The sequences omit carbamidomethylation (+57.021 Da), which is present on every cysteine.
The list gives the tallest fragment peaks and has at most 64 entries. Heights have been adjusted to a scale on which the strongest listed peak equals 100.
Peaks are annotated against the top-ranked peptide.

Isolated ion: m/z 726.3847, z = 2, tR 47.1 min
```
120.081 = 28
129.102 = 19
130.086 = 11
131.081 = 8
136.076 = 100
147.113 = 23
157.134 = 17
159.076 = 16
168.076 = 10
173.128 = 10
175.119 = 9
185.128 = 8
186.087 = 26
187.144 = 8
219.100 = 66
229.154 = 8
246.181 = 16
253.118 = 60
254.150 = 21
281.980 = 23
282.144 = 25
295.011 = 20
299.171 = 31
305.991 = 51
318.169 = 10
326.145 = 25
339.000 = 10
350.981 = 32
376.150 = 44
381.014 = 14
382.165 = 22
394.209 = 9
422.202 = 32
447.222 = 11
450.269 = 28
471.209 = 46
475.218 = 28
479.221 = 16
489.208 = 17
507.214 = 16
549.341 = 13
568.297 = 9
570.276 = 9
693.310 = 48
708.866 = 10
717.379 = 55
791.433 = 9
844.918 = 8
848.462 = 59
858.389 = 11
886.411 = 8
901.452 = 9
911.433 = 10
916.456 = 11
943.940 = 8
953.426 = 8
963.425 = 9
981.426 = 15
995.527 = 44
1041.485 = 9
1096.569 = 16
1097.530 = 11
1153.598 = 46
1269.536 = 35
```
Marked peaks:
147.113  y1 +K
246.181  y2 +V
450.269  y4 +GF
549.341  y5 +V
791.433  y7 +NQ
848.462  y8 +G
995.527  y9 +F
1096.569  y10 +T
1153.598  y11 +G
186.087  b2 +QG
299.171  b3 +I
129.102  y1-18
130.086  y1-17
229.154  y2-17
568.297  y11-18^2
168.076  b2-18
282.144  b3-17
886.411  b9-17
717.379  p-18^2
120.081  imm F
Candidate: QGIGTFGNQVGFVK (99%)
Mods: none | Calculated monoisotopic mass: 1450.7569 Da | Mass error: -1.4 ppm | Protein: A-kinase anchor protein 7 isoform gamma (AKAP7, Q9P0M2) | Location: 169-182 | Protein's organism: Homo sapiens | Observed mass: 1450.755 Da | Stretches of unproven order: Q1-G2, N8-Q9, G11-F12

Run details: This one is from Homo sapiens. The spectra were recorded with HCD fragmentation.